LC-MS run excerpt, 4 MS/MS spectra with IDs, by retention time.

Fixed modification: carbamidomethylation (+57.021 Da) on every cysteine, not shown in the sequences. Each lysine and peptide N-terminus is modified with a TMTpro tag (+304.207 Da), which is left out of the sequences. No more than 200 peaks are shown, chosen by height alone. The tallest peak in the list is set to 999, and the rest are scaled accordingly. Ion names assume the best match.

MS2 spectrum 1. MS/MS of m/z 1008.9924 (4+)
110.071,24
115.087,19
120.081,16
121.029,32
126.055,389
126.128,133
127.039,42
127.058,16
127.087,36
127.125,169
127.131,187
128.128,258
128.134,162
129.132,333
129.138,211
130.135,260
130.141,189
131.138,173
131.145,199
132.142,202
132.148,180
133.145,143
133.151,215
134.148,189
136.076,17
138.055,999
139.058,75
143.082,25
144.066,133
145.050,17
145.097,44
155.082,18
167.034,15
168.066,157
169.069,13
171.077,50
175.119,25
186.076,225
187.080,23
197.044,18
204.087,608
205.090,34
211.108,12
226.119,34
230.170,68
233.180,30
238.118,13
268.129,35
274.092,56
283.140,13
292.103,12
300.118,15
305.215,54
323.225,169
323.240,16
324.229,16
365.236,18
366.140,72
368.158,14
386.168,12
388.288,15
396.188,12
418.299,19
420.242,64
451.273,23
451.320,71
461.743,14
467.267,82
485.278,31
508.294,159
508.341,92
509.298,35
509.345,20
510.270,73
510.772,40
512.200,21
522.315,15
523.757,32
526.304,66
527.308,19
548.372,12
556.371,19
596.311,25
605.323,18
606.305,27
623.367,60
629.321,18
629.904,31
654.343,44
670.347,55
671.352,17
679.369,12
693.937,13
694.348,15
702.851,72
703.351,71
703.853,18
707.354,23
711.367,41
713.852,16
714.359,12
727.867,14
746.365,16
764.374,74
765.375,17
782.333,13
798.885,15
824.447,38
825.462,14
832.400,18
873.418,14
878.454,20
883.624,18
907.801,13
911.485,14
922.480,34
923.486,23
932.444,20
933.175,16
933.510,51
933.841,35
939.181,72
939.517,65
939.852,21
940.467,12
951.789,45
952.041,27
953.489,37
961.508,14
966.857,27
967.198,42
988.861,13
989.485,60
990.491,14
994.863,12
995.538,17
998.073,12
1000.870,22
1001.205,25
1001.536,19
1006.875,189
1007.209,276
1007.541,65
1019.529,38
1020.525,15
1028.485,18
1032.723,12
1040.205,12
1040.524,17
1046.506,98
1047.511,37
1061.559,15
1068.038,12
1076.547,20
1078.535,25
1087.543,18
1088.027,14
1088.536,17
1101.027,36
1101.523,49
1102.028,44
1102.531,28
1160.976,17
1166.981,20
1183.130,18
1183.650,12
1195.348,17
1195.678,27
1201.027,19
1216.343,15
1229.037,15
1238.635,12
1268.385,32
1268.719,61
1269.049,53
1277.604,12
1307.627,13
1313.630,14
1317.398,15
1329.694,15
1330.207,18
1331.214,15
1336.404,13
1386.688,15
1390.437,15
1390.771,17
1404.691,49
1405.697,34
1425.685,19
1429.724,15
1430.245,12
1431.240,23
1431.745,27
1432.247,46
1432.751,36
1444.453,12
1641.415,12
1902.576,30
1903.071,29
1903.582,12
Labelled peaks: 451.320 -> y1, 883.624 -> y2, 556.371 -> y4²⁺, 629.904 -> y5²⁺, 654.343 -> b3, 711.367 -> b4, 824.447 -> b5, 953.489 -> b6, 1040.524 -> b7, 138.055 -> oxonium HexNAc fragment, 144.066 -> oxonium HexNAc fragment, 168.066 -> oxonium HexNAc-2H2O, 186.076 -> oxonium HexNAc-H2O, 204.087 -> oxonium HexNAc, 366.140 -> oxonium HexHexNAc, 939.181 -> Y0³⁺, 1006.875 -> Y1³⁺, 120.081 -> imm(F), 305.215 -> tag ion, 126.128 -> reporter, 127.125 -> reporter, 127.131 -> reporter, 128.128 -> reporter, 128.134 -> reporter, 129.132 -> reporter, 129.138 -> reporter, 130.135 -> reporter, 130.141 -> reporter, 131.138 -> reporter, 131.145 -> reporter, 132.142 -> reporter, 132.148 -> reporter, 133.145 -> reporter, 133.151 -> reporter, 134.148 -> reporter, 139.058 -> oxonium HexNAc fragment+i, 169.069 -> oxonium HexNAc-2H2O+i, 187.080 -> oxonium HexNAc-H2O+i, 205.090 -> oxonium HexNAc+i, 939.517 -> Y0³⁺+i, 939.852 -> Y0³⁺+2i, 1007.209 -> Y1³⁺+i, 1007.541 -> Y1³⁺+2i
Best match: FSDGLESNSSTQFEVKK carrying about 1216 Da of N-glycan of unsettled composition, taking the precursor as the M+1 isotope peak (90%)

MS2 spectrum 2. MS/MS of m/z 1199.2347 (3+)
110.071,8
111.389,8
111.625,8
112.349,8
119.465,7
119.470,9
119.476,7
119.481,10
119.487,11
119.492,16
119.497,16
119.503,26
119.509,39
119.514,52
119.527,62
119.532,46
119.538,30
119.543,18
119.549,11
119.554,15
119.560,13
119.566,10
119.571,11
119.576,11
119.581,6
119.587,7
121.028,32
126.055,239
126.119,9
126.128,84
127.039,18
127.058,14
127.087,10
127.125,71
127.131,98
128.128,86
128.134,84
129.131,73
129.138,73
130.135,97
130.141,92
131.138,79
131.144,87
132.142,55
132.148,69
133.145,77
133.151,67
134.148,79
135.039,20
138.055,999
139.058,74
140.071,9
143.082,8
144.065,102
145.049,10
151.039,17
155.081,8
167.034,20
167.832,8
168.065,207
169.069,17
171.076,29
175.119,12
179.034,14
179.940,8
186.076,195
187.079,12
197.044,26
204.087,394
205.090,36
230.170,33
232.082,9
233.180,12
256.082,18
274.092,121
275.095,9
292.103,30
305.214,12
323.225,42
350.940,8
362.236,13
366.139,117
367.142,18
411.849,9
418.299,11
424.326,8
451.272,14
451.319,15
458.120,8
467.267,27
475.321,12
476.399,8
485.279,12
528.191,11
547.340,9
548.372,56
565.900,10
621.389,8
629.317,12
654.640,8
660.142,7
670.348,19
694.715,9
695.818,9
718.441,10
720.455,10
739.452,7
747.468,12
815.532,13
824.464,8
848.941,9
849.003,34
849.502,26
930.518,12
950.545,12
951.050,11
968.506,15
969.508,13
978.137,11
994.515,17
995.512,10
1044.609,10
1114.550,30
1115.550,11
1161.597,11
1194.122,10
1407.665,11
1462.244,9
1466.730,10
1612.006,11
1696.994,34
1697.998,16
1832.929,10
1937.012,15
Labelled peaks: 451.319 -> y1, 548.372 -> y2, 720.455 -> y4, 418.299 -> b1, 815.532 -> y5-H2O, 138.055 -> oxonium HexNAc fragment, 144.065 -> oxonium HexNAc fragment, 168.065 -> oxonium HexNAc-2H2O, 186.076 -> oxonium HexNAc-H2O, 204.087 -> oxonium HexNAc, 366.139 -> oxonium HexHexNAc, 528.191 -> oxonium Hex2HexNAc, 747.468 -> Y0²⁺, 849.003 -> Y1²⁺, 950.545 -> Y2²⁺, 1696.994 -> Y1, 305.214 -> tag ion, 126.119 -> reporter, 126.128 -> reporter, 127.125 -> reporter, 127.131 -> reporter, 128.128 -> reporter, 128.134 -> reporter, 129.131 -> reporter, 129.138 -> reporter, 130.135 -> reporter, 130.141 -> reporter, 131.138 -> reporter, 131.144 -> reporter, 132.142 -> reporter, 132.148 -> reporter, 133.145 -> reporter, 133.151 -> reporter, 134.148 -> reporter, 139.058 -> oxonium HexNAc fragment+i, 169.069 -> oxonium HexNAc-2H2O+i, 187.079 -> oxonium HexNAc-H2O+i, 205.090 -> oxonium HexNAc+i, 367.142 -> oxonium HexHexNAc+i, 849.502 -> Y1²⁺+i, 951.050 -> Y2²⁺+i, 1697.998 -> Y1+i
Best match: IENITAPK with an N-glycan of about 2102 Da, composition not settled (90%)

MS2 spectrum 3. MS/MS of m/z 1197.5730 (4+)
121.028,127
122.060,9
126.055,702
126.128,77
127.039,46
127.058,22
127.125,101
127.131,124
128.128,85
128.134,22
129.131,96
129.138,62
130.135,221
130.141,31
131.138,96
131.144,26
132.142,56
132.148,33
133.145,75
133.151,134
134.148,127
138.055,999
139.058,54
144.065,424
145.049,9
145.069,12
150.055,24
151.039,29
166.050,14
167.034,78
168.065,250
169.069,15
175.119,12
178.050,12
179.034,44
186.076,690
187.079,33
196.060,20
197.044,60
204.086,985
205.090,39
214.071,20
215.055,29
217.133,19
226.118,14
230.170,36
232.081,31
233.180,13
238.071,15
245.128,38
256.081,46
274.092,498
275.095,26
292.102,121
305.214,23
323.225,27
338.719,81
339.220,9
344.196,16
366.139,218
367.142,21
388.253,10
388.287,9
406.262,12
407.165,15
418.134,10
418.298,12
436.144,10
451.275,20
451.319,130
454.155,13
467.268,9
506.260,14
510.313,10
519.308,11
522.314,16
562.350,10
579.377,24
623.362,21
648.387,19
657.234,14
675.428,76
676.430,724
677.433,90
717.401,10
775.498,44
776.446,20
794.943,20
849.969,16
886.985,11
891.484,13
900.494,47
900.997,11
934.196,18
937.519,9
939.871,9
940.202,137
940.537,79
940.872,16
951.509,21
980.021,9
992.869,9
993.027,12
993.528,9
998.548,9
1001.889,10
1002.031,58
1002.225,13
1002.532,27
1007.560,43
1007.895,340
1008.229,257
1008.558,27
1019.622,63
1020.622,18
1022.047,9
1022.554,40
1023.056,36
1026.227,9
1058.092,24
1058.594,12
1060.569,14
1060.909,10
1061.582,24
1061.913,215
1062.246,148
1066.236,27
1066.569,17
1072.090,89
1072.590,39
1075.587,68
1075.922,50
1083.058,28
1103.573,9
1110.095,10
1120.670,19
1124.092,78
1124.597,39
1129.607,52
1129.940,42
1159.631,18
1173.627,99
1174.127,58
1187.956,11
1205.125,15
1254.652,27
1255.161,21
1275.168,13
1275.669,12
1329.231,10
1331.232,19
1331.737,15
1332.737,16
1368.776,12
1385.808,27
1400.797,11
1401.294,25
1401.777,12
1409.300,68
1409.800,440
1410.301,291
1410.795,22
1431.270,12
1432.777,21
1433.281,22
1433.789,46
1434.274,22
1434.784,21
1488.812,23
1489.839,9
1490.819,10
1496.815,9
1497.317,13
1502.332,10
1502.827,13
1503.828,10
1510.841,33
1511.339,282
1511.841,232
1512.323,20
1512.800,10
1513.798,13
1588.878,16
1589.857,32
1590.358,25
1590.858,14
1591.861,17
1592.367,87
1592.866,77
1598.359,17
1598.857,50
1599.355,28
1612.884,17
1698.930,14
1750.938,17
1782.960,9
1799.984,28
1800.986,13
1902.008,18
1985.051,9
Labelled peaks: 451.319 -> y1, 579.377 -> y2, 676.430 -> y3, 338.719 -> y3²⁺, 775.498 -> y4, 1019.622 -> y6, 1120.670 -> y7, 1433.789 -> y10, 406.262 -> b1, 648.387 -> b3, 776.446 -> b4, 1385.808 -> b10, 1698.930 -> b13, 849.969 -> b13²⁺, 1799.984 -> b14, 900.494 -> b14²⁺, 1022.554 -> b16²⁺, 1072.090 -> b17²⁺, 891.484 -> b14-H2O²⁺, 138.055 -> oxonium HexNAc fragment, 144.065 -> oxonium HexNAc fragment, 168.065 -> oxonium HexNAc-2H2O, 186.076 -> oxonium HexNAc-H2O, 204.086 -> oxonium HexNAc, 274.092 -> oxonium NeuAc-H2O, 292.102 -> oxonium NeuAc, 366.139 -> oxonium HexHexNAc, 657.234 -> oxonium HexHexNAcNeuAc, 940.202 -> Y0³⁺, 1007.895 -> Y1³⁺, 1409.800 -> Y0²⁺, 1511.339 -> Y1²⁺, 217.133 -> int(PF-CO), 226.118 -> int(QP), 245.128 -> int(PF), 344.196 -> int(PFV), 305.214 -> tag ion, 126.128 -> reporter, 127.125 -> reporter, 127.131 -> reporter, 128.128 -> reporter, 128.134 -> reporter, 129.131 -> reporter, 129.138 -> reporter, 130.135 -> reporter, 130.141 -> reporter, 131.138 -> reporter, 131.144 -> reporter, 132.142 -> reporter, 132.148 -> reporter, 133.145 -> reporter, 133.151 -> reporter, 134.148 -> reporter, 139.058 -> oxonium HexNAc fragment+i, 145.069 -> oxonium HexNAc fragment+i, 169.069 -> oxonium HexNAc-2H2O+i, 187.079 -> oxonium HexNAc-H2O+i, 205.090 -> oxonium HexNAc+i, 275.095 -> oxonium NeuAc-H2O+i, 339.220 -> y3²⁺+i, 367.142 -> oxonium HexHexNAc+i, 677.433 -> y3+i, 900.997 -> b14²⁺+i, 940.537 -> Y0³⁺+i, 940.872 -> Y0³⁺+2i, 1008.229 -> Y1³⁺+i, 1008.558 -> Y1³⁺+2i, 1020.622 -> y6+i, 1023.056 -> b16²⁺+i, 1072.590 -> b17²⁺+i, 1410.301 -> Y0²⁺+i, 1410.795 -> Y0²⁺+2i, 1434.784 -> y10+i, 1511.841 -> Y1²⁺+i, 1800.986 -> b14+i
Best match: TLEQPRATLAPSETPFVPQK + O-linked sugar of composition HexNAc3Hex3NeuAc3 (+1968.683 Da) (site open) (90%)

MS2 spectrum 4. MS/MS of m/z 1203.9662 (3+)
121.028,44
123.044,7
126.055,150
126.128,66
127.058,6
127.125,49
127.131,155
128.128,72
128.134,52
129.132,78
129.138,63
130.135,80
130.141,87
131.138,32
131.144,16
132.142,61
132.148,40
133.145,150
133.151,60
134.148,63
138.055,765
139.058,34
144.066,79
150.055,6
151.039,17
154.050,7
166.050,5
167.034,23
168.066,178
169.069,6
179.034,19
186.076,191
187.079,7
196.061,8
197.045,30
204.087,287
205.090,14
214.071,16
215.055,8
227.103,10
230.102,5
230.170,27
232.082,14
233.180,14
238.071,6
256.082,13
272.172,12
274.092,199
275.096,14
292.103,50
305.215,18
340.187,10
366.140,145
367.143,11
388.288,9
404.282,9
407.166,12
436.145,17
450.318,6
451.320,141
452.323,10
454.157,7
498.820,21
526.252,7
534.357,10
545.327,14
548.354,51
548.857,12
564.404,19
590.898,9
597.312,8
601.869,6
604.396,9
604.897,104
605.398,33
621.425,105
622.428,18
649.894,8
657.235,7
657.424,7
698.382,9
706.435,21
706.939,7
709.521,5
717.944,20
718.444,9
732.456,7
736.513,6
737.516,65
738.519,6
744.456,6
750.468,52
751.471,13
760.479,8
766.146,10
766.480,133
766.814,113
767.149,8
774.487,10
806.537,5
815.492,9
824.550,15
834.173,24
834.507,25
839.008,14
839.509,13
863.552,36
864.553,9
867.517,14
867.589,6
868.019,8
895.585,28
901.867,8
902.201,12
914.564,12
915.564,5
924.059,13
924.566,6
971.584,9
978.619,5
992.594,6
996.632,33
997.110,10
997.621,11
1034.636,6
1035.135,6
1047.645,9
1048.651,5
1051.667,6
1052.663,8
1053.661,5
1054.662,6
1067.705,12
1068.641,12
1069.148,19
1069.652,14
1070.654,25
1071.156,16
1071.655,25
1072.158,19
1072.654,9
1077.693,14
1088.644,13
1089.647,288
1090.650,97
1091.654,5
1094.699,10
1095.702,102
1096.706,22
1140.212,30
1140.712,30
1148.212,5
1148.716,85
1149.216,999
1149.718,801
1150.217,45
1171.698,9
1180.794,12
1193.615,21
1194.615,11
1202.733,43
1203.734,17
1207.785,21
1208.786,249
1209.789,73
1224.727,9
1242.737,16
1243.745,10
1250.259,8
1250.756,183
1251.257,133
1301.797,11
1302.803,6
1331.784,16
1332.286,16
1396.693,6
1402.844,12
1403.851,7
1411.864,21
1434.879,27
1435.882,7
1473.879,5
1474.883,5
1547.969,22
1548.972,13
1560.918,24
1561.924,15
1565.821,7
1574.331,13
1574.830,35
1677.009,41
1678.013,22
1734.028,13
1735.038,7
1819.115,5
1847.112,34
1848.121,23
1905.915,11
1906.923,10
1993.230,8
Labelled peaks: 451.320 -> y1, 564.404 -> y2, 621.425 -> y3, 750.468 -> y4, 863.552 -> y5, 1089.647 -> y7, 545.327 -> y7²⁺, 1301.797 -> y9, 1402.844 -> y10, 1560.918 -> y12, 737.516 -> b1, 824.550 -> b2, 895.585 -> b3, 996.632 -> b4, 498.820 -> b4²⁺, 1095.702 -> b5, 548.354 -> b5²⁺, 1208.786 -> b6, 604.897 -> b6²⁺, 1434.879 -> b8, 717.944 -> b8²⁺, 1547.969 -> b9, 774.487 -> b9²⁺, 1677.009 -> b10, 839.008 -> b10²⁺, 1734.028 -> b11, 867.517 -> b11²⁺, 1847.112 -> b12, 924.059 -> b12²⁺, 732.456 -> y4-H2O, 1077.693 -> b5-H2O, 1067.705 -> a5, 1180.794 -> a6, 1819.115 -> a12, 138.055 -> oxonium HexNAc fragment, 144.066 -> oxonium HexNAc fragment, 168.066 -> oxonium HexNAc-2H2O, 186.076 -> oxonium HexNAc-H2O, 204.087 -> oxonium HexNAc, 274.092 -> oxonium NeuAc-H2O, 292.103 -> oxonium NeuAc, 366.140 -> oxonium HexHexNAc, 766.480 -> Y0³⁺, 834.173 -> Y1³⁺, 1149.216 -> Y0²⁺, 1250.756 -> Y1²⁺, 227.103 -> int(PE), 340.187 -> int(IPE), 526.252 -> int(PEIEG), 305.215 -> tag ion, 126.128 -> reporter, 127.125 -> reporter, 127.131 -> reporter, 128.128 -> reporter, 128.134 -> reporter, 129.132 -> reporter, 129.138 -> reporter, 130.135 -> reporter, 130.141 -> reporter, 131.138 -> reporter, 131.144 -> reporter, 132.142 -> reporter, 132.148 -> reporter, 133.145 -> reporter, 133.151 -> reporter, 134.148 -> reporter, 139.058 -> oxonium HexNAc fragment+i, 169.069 -> oxonium HexNAc-2H2O+i, 187.079 -> oxonium HexNAc-H2O+i, 205.090 -> oxonium HexNAc+i, 275.096 -> oxonium NeuAc-H2O+i, 367.143 -> oxonium HexHexNAc+i, 452.323 -> y1+i, 548.857 -> b5²⁺+i, 605.398 -> b6²⁺+i, 622.428 -> y3+i, 718.444 -> b8²⁺+i, 738.519 -> b1+i, 751.471 -> y4+i, 766.814 -> Y0³⁺+i, 767.149 -> Y0³⁺+2i, 834.507 -> Y1³⁺+i, 839.509 -> b10²⁺+i, 864.553 -> y5+i, 868.019 -> b11²⁺+i, 924.566 -> b12²⁺+i, 1090.650 -> y7+i, 1091.654 -> y7+2i, 1096.706 -> b5+i, 1149.718 -> Y0²⁺+i, 1150.217 -> Y0²⁺+2i, 1209.789 -> b6+i, 1251.257 -> Y1²⁺+i, 1302.803 -> y9+i, 1403.851 -> y10+i, 1435.882 -> b8+i, 1548.972 -> b9+i, 1561.924 -> y12+i, 1678.013 -> b10+i, 1735.038 -> b11+i, 1848.121 -> b12+i
Best match: KSATVIPEIEGIK with O-linked sugar of composition HexNAc2Hex2NeuAc2 (+1312.455 Da) (unlocalised) (90%)

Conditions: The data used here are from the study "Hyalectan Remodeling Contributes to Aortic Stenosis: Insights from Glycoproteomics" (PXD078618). Species: Homo sapiens. The sample: material: aortic valve leaflet; extract: guanidine HCl extract, glycopeptide enriched (HILIC-Z); multiplexed groups: control valve, noncalcified and calcified regions of diseased valve, pooled reference. Digestion was done with trypsin. Measured on Orbitrap Ascend (HCD).